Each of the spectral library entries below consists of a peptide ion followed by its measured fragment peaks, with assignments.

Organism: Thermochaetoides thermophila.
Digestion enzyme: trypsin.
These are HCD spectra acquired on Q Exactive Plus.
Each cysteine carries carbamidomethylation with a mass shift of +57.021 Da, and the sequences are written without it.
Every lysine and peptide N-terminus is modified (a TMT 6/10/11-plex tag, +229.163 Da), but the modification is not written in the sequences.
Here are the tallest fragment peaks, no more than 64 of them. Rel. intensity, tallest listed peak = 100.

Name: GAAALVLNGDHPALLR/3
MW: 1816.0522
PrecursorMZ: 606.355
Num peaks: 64
110.071 27 H immonium
120.080 5
136.075 9
173.466 13
175.119 13 y1
230.170 16 tag ion
247.128 6
248.180 16
288.201 4 y2
353.721 9 y6^2+
376.275 26
426.244 4
429.264 11 b3
433.297 4
439.746 4 y8^2+
451.770 32
473.328 7
489.359 13
496.271 4
496.767 6 y9^2+
500.302 57 b4
539.339 4
552.352 3 y5-17
553.308 5 y10^2+
569.376 69 y5
569.419 4
585.391 5 a5
600.683 12 parent-17^3+
601.375 4
602.442 10
609.343 27
612.386 4
613.385 100 b5
624.847 5 b11^2+
633.376 4
665.885 7
679.877 4
684.462 4 a6
697.642 3
706.435 42 y6
712.455 60 b6
717.469 5
722.433 8
765.438 5 b14^2+
765.945 7 y15^2+
795.484 5
818.519 4
821.463 5 y7
822.470 6 y7 isotope
822.988 3
825.538 11 b7
830.994 10
831.498 22
833.002 31
851.484 7
878.484 21 y8
917.587 12
939.587 4 b8
975.501 7 y9-17
992.526 36 y9
1003.492 5
1088.587 4 y10-17
1105.609 21 y10
1111.629 17 b10
Certainty: 99%

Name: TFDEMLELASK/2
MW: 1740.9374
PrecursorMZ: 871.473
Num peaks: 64
110.071 30
120.080 17 F immonium
136.075 9
159.091 7
173.149 8
173.465 27
175.118 13
176.159 8
188.159 7
212.102 7
230.170 100 tag ion
248.180 44
287.191 6
303.222 10 a1
331.217 30 b1
333.692 12
343.254 7
376.274 50 y1
390.713 23
463.307 46 y2
478.286 13 b2
504.768 21
520.328 6
529.317 18
534.343 42 y3
593.312 84 b3
607.360 12
647.428 40 y4
660.366 8
666.372 6
694.359 8 a4
701.438 8
714.362 18
720.446 6
722.354 42 b4
724.929 6
770.901 17
776.471 33 y5
806.460 7
825.391 11
827.446 15
830.474 6
849.467 8
853.395 43 b5
862.469 24 parent-18^2+
889.556 26 y6
920.519 6
920.765 8
921.013 17
938.486 8 a6
966.477 35 b6
1020.595 20 y7
1095.521 50 b7
1131.628 7 y8-18
1149.636 39 y8
1208.602 29 b8
1264.666 15 y9
1279.642 23 b9
1366.673 8 b10
1411.734 10 y10
1512.783 7
1583.821 8
1584.817 26
1585.815 28
Certainty: 99%

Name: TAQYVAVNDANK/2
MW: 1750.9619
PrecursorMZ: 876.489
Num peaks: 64
138.054 13
168.065 7
173.149 7
173.466 82
176.159 6
188.159 6
204.086 16
230.170 100 tag ion
248.180 20
303.222 16 a1
331.217 44 b1
374.259 10 a2
376.275 34 y1
392.222 9
402.253 32 b2
473.291 7 y2-17
490.317 19 y2
502.317 13 a3
530.313 78 b3
554.272 6
561.355 85 y3
643.859 6
665.381 24 a4
676.382 21 y4
692.373 6
693.375 86 b4
764.450 14 a5
773.397 8 y5-17
789.420 7
790.424 57 y5
792.446 69 b5
803.400 6
843.936 6
853.980 8
854.476 17
863.483 68 b6
867.482 36 parent-18^2+
867.978 79 parent-17^2+
872.465 6 y6-17
885.503 6
889.493 38 y6
943.508 7 y7-17
960.529 94 y7
962.546 52 b7
1059.597 42 y8
1076.592 17 b8
1191.618 57 b9
1205.631 7 y9-17
1222.659 39 y9
1262.655 11 b10
1290.581 26
1332.697 6 y10-18
1333.692 9 y10-17
1350.717 16 y10
1376.692 17 b11
1394.701 8
1421.754 25 y11
1522.799 17
1530.766 6
1577.816 7
1580.819 9
1593.838 14
1594.836 43
1597.845 50
Certainty: 99%

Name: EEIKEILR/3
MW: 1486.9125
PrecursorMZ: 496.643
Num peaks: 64
102.055 2 E immonium
110.071 2
112.087 3 R-17 immonium
116.070 2
120.081 2
143.118 2
156.113 2
158.092 6 y1-17
173.149 2
175.119 46 y1
176.159 2
230.170 16 tag ion
248.180 3
271.176 6 y2-17
288.203 2 y2
331.217 3 a1
359.212 6 b1
376.276 5
401.287 12 y3
444.298 2 y5^2+
459.252 2
460.262 2 a2
473.284 2
477.623 2
479.803 18 b4^2+
481.982 3
487.308 3 int KE
488.256 12 b2
490.640 4 parent-18^3+
490.975 5 parent-18^3+ isotope
500.837 10 y6^2+
523.344 5
530.326 13 y4
543.823 5
544.323 68 b5^2+
565.361 9 y7^2+
572.342 3
586.868 12
596.812 2
600.366 5
600.865 50 b6^2+
629.881 13
635.314 5
635.411 3
635.921 2
643.411 7
656.888 8
657.407 31 b7^2+
658.399 14
665.400 31
665.900 89
667.404 100
671.405 2
679.394 2
679.896 2
680.398 3
681.405 4
930.514 2
932.525 2
933.523 2
1156.674 2
1173.669 4
1177.689 3
1179.681 5
Certainty: 99%

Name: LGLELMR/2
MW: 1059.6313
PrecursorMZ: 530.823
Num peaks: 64
104.053 7 M immonium
110.071 8
112.087 7 R-17 immonium
120.081 8
136.075 3
143.117 3
158.092 13 y1-17
173.149 4
173.463 21
173.472 16
174.069 7
175.119 59 y1
176.159 4
188.159 4
230.170 42 tag ion
239.114 5
248.181 4
289.132 21 y2-17
306.159 4 y2
315.258 11 a1
329.238 5
343.253 16 b1
368.156 4
376.275 11
400.145 5
400.274 10 b2
402.217 7 y3-17
419.243 28 y3
458.280 16
463.307 11
485.364 5 a3
501.192 6
509.809 3
513.358 18 b3
521.816 7 parent-18^2+
548.286 4 y4
550.338 28
557.348 12
614.404 13 a4
641.397 7
642.329 15
642.401 100 b4
661.369 5 y5
663.425 9
670.432 5
671.299 4
718.391 39 y6
727.489 10 a5
754.486 4
755.411 12
755.484 75 b5
785.460 12
786.461 15
826.449 21
831.474 23
858.526 4 a6
885.483 9
886.528 22 b6
888.499 10
902.511 31
903.510 98
905.521 61
906.519 72
925.515 6
Certainty: 99%

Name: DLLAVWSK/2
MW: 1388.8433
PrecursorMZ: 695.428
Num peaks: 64
120.081 11
136.075 5
136.969 3
159.091 7 W immonium
173.149 4
173.468 30
175.119 3
176.159 3
186.153 3
188.159 3
230.170 59 tag ion
248.180 8
273.212 6
330.269 3
344.193 4
345.196 58 b1
376.275 37 y1
397.137 3
397.168 3
430.285 18 a2
458.280 52 b2
463.307 56 y2
473.328 6
543.369 13 a3
570.360 4
571.364 73 b3
581.358 3
614.406 7 a4
616.868 3
624.859 3
641.400 3
642.401 100 b4
649.386 93 y3
658.363 6
664.384 5
686.423 13 parent-18^2+
702.403 6
713.476 7 a5
740.467 5
741.470 90 b5
748.375 3
748.454 56 y4
777.466 3
818.488 4
819.491 73 y5
844.431 3
899.548 4 a6
900.553 4 a6 isotope
919.729 3
927.550 24 b6
932.574 36 y6
963.034 2
965.480 3
996.563 3 b7-18
1014.583 14 b7
1032.595 9
1045.658 27 y7
1142.662 3
1160.683 20
1214.704 4
1217.716 3
1231.724 25
1232.723 79
1235.732 70
Certainty: 99%